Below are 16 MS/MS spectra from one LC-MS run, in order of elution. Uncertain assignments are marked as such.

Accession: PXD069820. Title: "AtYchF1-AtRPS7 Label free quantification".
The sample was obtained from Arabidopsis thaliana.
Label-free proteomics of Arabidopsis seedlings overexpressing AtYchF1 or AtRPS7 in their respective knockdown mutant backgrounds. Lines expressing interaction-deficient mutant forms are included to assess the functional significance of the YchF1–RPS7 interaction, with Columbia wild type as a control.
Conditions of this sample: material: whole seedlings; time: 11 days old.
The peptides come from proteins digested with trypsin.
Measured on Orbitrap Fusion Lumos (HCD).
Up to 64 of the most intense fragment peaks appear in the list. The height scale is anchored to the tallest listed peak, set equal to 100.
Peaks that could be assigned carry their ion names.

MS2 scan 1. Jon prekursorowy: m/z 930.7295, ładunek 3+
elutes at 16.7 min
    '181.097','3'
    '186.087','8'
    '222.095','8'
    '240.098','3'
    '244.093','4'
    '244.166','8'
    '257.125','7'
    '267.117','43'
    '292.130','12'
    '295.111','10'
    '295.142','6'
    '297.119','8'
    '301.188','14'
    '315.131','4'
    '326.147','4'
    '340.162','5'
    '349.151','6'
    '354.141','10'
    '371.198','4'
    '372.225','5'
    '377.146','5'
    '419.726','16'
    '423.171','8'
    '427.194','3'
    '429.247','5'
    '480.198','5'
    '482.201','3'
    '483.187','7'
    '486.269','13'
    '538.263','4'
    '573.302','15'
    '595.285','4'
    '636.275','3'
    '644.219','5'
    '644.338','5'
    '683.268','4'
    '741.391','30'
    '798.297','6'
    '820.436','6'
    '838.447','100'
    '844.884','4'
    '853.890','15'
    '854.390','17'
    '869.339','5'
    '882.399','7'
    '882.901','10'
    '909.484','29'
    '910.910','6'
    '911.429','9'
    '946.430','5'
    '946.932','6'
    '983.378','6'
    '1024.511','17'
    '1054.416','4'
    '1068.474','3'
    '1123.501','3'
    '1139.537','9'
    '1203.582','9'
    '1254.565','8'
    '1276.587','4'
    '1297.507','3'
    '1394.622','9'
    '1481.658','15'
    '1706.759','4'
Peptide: unassigned

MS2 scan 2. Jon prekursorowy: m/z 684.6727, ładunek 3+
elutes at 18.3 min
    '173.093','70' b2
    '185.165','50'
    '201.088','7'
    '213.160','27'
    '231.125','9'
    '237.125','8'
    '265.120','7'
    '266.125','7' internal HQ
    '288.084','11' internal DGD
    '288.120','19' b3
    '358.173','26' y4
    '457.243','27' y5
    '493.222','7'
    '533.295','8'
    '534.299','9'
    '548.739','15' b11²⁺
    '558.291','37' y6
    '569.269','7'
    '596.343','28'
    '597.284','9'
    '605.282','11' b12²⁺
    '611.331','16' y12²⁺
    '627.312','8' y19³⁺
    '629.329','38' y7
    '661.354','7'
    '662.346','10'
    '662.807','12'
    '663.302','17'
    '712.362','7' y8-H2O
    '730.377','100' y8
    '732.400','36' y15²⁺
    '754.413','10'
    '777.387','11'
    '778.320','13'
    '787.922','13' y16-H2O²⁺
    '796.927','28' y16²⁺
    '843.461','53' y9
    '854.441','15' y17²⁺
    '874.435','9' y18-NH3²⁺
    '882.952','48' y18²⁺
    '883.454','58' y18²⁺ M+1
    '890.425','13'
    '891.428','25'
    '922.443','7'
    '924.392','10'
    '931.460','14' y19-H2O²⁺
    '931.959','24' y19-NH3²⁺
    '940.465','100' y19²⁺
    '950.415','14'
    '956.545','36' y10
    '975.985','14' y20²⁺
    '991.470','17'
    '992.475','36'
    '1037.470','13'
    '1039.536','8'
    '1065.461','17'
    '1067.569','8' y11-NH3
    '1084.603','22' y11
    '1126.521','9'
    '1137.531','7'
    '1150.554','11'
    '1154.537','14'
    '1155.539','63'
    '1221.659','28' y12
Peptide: TADGDEGGKHQLITATVN(-nh3)GGK (moderate, 70%)

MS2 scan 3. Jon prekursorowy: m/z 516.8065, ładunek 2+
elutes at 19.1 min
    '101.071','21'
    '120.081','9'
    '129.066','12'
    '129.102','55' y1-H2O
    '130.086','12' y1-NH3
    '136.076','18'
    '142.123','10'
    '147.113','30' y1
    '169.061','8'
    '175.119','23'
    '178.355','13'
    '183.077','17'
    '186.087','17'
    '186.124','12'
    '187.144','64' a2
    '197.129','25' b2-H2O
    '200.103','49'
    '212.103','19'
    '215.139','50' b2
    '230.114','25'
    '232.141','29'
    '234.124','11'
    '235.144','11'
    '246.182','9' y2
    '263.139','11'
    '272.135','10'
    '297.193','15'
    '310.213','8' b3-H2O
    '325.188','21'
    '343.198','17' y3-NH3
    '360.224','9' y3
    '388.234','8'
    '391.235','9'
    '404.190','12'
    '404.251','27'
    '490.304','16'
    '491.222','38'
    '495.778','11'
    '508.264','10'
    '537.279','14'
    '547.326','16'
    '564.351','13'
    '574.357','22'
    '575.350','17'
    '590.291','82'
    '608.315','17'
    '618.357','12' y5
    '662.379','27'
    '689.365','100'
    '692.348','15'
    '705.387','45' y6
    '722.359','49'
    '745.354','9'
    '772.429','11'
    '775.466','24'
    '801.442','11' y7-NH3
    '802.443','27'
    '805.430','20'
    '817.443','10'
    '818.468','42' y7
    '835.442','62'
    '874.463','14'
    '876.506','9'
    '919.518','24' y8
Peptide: ITLSSK(carb)NVK (strong, 90%)
Calculated monoisotopic mass: 1031.5975 Da
Bonds covered: 7 of 8
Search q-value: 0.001
Residues whose order the peaks leave open: S5-K6

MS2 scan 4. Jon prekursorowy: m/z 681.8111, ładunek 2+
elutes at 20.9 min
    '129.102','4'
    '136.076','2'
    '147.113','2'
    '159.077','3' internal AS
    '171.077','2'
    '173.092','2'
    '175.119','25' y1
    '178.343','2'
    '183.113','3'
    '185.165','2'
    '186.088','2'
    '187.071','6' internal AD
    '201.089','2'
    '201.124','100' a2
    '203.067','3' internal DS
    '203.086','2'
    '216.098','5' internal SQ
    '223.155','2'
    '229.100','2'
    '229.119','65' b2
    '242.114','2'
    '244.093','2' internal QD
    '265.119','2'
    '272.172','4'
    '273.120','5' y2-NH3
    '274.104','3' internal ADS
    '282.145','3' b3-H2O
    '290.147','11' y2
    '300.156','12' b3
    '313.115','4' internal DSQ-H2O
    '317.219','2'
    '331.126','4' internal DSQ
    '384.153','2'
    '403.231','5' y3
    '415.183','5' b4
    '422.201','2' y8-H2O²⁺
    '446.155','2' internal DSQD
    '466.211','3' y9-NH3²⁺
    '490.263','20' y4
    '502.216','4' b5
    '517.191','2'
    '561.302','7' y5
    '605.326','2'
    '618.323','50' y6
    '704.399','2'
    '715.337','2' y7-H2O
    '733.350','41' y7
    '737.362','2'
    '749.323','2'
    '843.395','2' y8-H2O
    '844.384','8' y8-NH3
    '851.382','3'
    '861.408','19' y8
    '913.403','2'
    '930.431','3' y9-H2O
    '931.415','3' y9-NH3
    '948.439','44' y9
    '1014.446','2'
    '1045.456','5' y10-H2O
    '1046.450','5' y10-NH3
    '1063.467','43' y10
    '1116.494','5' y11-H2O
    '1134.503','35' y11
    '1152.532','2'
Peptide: DLADSQDGASIDR (very strong, 99%)
Calculated monoisotopic mass: 1361.6059 Da
Bonds covered: 11 of 12
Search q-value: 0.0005
Residues whose order the peaks leave open: D1-L2

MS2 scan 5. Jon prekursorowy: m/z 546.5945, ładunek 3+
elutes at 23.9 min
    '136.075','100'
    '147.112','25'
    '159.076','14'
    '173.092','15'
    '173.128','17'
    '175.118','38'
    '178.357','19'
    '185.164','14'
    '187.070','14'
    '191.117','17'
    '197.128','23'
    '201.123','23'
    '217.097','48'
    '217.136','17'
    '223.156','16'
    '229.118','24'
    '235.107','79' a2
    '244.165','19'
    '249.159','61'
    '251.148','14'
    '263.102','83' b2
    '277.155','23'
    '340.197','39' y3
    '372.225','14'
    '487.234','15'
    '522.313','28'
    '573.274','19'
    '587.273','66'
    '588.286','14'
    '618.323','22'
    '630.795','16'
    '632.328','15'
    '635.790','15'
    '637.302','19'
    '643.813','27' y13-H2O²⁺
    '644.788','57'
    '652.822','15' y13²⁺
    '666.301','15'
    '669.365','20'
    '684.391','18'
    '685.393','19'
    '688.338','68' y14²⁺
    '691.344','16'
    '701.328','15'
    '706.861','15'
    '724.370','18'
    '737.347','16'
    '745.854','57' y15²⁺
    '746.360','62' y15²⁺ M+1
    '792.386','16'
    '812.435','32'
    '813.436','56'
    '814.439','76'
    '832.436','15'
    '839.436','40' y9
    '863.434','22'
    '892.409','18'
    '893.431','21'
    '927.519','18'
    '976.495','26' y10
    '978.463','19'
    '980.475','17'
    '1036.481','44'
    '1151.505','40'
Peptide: FDAEQAHGANSGIHIA (strong, 90%)
Calculated monoisotopic mass: 1636.7594 Da
Bonds covered: 6 of 15
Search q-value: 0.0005
Residues whose order the peaks leave open: E4-A6, G8-I13, H14-A16

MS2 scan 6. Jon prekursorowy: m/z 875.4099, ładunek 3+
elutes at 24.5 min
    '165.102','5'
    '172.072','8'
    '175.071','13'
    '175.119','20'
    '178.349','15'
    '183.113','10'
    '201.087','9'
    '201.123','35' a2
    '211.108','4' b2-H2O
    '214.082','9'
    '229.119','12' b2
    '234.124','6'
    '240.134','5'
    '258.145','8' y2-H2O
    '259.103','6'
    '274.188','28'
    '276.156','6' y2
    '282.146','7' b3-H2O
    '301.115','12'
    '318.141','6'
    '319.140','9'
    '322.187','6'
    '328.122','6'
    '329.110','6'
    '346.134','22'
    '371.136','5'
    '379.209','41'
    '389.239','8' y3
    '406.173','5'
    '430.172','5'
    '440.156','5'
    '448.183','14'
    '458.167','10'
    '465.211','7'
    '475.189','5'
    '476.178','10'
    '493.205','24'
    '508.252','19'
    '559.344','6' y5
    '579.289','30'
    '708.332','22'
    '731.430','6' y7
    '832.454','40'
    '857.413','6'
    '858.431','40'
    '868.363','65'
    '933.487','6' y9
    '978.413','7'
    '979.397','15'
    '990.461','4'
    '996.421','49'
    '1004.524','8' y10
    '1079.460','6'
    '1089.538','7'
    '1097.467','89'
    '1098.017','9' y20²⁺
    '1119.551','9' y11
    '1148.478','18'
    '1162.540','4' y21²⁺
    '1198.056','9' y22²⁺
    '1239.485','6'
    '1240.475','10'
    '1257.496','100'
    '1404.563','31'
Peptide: EVAESEEEKEESKDASDTAGLLEK with an M+1 precursor (strong, 90%)
Calculated monoisotopic mass: 2622.2032 Da
Bonds covered: 10 of 23
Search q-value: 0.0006
Residues whose order the peaks leave open: E1-V2, S5-K13, S16-D17, T18-A19, G20-L21, E23-K24

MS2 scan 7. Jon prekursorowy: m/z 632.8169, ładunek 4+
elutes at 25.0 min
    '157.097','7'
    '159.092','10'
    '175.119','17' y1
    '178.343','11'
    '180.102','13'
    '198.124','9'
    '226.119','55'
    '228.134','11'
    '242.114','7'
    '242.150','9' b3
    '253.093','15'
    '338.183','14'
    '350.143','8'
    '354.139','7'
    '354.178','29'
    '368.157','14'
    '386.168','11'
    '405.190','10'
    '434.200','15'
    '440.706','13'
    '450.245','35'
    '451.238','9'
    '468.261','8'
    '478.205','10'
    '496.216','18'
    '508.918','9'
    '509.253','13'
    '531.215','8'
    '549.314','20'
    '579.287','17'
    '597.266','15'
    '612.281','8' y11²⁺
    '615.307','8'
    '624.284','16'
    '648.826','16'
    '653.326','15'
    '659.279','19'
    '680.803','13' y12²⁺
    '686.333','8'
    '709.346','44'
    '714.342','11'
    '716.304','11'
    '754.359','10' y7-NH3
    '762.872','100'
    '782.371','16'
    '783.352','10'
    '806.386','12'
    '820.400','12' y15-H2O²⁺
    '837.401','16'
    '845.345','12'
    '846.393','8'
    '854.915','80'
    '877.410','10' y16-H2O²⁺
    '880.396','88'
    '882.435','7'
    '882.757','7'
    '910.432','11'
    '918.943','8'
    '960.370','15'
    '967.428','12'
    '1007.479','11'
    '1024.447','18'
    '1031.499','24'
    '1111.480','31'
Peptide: AIGHHIQNVVVHEGEHDSHGSIR (very weak, 35%)

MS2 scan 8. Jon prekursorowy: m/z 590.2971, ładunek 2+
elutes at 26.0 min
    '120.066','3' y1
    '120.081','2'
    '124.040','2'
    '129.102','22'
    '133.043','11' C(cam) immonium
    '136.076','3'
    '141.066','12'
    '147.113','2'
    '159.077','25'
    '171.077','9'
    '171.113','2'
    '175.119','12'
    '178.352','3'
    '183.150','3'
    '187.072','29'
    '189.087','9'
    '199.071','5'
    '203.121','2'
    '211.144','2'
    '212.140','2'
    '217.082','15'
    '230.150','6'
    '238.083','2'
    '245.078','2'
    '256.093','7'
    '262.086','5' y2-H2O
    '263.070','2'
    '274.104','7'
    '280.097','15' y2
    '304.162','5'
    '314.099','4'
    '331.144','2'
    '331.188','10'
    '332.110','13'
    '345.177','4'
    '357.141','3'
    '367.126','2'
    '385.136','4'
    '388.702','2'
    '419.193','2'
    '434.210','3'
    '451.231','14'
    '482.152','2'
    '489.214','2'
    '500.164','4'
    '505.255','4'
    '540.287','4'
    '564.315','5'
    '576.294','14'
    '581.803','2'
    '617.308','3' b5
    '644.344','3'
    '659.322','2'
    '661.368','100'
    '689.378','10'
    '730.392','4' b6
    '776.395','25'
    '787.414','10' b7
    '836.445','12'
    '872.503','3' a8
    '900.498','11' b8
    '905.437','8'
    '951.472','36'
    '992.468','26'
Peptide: KIC(cam)SQIGLC(cam)T (strong, 85%)
Calculated monoisotopic mass: 1178.5788 Da
Bonds covered: 5 of 9
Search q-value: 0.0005
Residues whose order the peaks leave open: K1-Q5

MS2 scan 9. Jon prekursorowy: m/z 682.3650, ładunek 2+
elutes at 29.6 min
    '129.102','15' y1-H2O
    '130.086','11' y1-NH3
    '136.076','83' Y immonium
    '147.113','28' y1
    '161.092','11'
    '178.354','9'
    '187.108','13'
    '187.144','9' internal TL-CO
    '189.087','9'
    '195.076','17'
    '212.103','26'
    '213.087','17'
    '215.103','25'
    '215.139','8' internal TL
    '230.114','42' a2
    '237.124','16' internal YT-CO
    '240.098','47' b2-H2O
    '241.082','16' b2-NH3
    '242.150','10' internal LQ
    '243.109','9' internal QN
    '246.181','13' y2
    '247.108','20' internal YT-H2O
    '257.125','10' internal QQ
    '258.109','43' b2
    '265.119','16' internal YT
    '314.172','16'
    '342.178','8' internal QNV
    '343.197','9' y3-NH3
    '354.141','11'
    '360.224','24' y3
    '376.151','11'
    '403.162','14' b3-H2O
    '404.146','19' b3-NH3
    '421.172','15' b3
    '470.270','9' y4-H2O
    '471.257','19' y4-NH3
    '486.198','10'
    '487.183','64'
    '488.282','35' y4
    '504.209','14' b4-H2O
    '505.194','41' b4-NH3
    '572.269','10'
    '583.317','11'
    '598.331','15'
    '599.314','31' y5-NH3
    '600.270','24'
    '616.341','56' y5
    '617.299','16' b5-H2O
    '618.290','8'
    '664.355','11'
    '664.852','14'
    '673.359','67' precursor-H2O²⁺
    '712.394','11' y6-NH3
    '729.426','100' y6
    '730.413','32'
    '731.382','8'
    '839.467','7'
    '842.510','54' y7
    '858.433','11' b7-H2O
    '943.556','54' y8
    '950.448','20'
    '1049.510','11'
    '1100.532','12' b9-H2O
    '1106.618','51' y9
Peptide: QEYTLLQQNVK (very strong, 99%)
Calculated monoisotopic mass: 1362.7143 Da
Bonds covered: 9 of 10
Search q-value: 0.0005
Residues whose order the peaks leave open: Q1-E2

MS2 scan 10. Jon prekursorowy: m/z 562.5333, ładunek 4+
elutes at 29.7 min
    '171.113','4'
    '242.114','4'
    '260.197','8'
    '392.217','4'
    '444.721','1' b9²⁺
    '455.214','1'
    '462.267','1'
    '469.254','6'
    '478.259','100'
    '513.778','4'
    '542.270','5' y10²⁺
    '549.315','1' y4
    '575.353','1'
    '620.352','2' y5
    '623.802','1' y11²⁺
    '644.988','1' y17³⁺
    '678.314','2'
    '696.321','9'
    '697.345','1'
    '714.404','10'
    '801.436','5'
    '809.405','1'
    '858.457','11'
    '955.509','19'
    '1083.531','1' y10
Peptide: ASGVAHEVHIYPGN(deam)GHAFLNR (moderate, 80%)

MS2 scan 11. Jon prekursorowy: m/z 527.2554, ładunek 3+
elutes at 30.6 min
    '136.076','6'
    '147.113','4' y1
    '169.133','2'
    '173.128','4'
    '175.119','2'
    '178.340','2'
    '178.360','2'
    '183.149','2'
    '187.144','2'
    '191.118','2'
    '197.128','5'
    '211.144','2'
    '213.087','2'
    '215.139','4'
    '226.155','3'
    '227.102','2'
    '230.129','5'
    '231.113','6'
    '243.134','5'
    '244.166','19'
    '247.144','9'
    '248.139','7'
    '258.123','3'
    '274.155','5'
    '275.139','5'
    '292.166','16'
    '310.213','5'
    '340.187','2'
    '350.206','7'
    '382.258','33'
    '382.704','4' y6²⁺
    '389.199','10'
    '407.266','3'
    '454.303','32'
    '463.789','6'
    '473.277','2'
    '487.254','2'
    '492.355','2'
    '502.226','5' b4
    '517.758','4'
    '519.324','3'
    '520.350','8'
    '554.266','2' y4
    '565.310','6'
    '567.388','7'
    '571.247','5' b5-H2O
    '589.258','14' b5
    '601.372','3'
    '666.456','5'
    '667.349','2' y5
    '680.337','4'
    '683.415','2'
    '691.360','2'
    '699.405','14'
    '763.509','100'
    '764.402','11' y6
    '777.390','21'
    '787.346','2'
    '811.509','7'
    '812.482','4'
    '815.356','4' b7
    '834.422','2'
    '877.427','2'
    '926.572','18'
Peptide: RTEDSPEPIEFMK with an M+1 precursor (strong, 90%)
Calculated monoisotopic mass: 1577.7396 Da
Bonds covered: 6 of 12
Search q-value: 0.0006
Residues whose order the peaks leave open: R1-D4, P6-E7, E10-M12

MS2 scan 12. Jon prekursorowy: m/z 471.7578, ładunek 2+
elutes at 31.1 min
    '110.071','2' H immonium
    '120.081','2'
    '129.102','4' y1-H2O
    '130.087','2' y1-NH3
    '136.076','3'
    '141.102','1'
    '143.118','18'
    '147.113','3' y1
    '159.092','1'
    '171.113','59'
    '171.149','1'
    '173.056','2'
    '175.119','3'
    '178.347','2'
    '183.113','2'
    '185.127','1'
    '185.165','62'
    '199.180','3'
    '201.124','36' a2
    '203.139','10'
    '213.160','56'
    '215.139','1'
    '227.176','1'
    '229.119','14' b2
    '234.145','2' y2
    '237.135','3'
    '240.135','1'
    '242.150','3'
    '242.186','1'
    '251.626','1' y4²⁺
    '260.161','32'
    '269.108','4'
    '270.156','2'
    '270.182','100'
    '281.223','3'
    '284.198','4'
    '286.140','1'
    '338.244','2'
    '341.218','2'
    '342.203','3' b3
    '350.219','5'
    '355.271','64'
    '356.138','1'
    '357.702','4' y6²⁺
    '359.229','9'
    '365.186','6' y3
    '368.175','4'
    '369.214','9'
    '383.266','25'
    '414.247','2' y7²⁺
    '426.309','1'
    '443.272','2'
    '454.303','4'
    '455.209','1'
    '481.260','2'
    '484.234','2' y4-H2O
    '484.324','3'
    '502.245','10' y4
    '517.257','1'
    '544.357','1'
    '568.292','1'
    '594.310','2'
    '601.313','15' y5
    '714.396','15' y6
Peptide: DLIVHMSK (very strong, 99%)
Calculated monoisotopic mass: 941.5004 Da
Bonds covered: 7 of 7
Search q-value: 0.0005
Residues whose order the peaks leave open: none

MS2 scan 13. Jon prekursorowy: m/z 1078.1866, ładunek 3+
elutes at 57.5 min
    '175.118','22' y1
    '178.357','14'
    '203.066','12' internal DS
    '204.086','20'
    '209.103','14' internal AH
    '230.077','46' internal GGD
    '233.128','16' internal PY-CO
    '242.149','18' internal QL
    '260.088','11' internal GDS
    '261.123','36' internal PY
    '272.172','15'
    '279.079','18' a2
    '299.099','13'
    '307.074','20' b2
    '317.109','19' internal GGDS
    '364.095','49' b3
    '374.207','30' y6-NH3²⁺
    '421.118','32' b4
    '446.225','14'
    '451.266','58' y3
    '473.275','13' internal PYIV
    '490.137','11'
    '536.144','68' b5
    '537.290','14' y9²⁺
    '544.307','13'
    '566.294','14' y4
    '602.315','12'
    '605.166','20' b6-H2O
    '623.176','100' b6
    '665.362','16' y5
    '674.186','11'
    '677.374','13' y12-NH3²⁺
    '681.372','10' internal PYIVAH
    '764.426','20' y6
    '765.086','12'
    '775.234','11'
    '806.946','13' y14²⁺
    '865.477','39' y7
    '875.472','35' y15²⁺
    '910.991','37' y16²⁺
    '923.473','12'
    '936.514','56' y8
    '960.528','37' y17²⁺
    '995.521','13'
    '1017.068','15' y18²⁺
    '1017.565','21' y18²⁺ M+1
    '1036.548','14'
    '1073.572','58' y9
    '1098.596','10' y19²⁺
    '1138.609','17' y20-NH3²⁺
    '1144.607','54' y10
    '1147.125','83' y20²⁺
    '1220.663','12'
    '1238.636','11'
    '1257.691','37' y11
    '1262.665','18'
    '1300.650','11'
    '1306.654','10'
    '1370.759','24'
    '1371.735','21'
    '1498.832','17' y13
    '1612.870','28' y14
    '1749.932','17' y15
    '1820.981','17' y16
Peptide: C(pyrocam)YGGDSSTEPYIVAHNQLLAHATVVDLYR (moderate, 75%)

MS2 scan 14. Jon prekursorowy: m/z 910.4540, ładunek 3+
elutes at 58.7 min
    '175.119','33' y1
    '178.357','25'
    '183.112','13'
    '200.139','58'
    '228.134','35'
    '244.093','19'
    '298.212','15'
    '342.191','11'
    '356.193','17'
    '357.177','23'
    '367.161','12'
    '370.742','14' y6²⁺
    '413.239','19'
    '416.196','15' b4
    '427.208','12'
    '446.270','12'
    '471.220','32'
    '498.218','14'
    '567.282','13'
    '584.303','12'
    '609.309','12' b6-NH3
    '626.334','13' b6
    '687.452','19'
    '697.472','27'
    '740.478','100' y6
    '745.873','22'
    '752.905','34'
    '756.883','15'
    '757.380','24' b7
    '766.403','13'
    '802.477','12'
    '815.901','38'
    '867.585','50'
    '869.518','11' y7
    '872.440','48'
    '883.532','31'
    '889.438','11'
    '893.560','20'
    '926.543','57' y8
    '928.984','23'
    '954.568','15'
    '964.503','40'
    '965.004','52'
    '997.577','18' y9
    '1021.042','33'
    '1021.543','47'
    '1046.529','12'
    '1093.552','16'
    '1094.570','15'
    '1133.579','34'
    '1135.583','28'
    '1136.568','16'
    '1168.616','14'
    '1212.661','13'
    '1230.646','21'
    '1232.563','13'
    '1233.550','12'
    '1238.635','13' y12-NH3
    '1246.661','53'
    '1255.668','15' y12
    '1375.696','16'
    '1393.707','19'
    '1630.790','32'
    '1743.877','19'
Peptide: MGINPIMMSAGELESGNAGEPAK(carb)LIR (weak, 40%)

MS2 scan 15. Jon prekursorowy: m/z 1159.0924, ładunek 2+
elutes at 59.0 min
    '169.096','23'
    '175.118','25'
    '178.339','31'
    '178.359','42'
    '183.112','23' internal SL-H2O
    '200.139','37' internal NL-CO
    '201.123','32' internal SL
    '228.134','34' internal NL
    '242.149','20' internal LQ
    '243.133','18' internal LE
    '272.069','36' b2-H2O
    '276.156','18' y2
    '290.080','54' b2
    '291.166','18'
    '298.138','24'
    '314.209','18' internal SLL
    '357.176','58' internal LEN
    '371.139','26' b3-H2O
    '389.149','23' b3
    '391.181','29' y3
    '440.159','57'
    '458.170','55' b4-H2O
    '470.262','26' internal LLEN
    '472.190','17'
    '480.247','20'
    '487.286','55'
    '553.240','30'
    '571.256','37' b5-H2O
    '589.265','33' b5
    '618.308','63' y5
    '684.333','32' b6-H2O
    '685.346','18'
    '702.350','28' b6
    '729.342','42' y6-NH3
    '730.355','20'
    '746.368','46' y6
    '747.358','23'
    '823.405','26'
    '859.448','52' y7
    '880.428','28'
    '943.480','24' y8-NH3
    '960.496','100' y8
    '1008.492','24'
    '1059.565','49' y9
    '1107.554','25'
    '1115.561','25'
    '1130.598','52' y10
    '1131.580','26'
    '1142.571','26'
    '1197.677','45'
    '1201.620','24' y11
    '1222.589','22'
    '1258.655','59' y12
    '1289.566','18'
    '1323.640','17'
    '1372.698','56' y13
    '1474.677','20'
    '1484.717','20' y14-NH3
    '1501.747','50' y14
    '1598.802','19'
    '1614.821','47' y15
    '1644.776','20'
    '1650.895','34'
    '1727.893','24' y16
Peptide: EC(cam)VSLLLENGAAVTLQNLDEK with an M+1 precursor (very strong, 99%)
Calculated monoisotopic mass: 2315.1679 Da
Bonds covered: 16 of 20
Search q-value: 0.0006
Residues whose order the peaks leave open: E1-C2, S4-L5, N17-L18, E20-K21

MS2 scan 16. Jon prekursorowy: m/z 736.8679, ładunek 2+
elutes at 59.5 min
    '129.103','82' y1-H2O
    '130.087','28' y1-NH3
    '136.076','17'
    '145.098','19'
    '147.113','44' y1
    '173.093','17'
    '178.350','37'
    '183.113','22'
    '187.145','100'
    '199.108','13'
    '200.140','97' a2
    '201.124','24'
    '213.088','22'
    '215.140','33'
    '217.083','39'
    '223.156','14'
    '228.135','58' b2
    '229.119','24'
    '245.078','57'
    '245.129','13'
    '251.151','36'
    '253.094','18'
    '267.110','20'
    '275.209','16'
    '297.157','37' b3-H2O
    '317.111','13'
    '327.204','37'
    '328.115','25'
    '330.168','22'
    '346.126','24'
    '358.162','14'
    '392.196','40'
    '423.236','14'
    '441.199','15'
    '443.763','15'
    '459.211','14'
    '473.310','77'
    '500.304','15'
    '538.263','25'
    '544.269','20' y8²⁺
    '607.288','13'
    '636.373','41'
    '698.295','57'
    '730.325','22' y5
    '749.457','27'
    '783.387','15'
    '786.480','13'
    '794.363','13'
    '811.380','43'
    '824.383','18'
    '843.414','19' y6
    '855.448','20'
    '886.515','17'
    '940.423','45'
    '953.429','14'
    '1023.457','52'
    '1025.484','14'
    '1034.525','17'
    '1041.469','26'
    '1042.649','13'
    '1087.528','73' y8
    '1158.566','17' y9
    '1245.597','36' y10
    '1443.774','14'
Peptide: NLSAPFIC(cam)EFFK (very strong, 99%)
Calculated monoisotopic mass: 1471.7170 Da
Bonds covered: 6 of 11
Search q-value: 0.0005
Residues whose order the peaks leave open: N1-L2, P5-F6, C8-F11